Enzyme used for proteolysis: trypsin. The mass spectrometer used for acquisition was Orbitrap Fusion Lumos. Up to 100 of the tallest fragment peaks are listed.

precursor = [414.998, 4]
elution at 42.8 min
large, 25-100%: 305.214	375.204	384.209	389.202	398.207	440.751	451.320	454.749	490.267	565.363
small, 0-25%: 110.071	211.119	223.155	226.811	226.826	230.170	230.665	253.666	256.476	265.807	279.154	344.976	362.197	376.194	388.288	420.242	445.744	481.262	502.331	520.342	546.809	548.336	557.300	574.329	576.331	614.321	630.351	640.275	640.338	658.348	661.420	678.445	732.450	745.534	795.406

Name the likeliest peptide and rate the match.
- (tmtpro)-DHTHLALNK(tmtpro) (99%)

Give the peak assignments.
398.207: b4^2+
454.749: b5^2+
490.267: b6^2+
389.202: b4-H2O^2+
451.320: y1
305.214: tag ion
565.363: y2
110.071: imm. H
658.348: b3
640.338: b3-H2O
420.242: b1
557.300: b2
481.262: b6-H2O^2+
548.336: y2-NH3
445.744: b5-H2O^2+
630.351: a3
661.420: y3-NH3
265.807: b4^3+
546.809: b7^2+
795.406: b4
279.154: b2^2+
678.445: y3
732.450: y4-NH3

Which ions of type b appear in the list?
b1, b2, b3, b4, b5, b6 and b7.

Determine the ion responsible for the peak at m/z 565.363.
Assignment for m/z 565.363: y2, i.e. the last 2 residues (NK), charge 1+.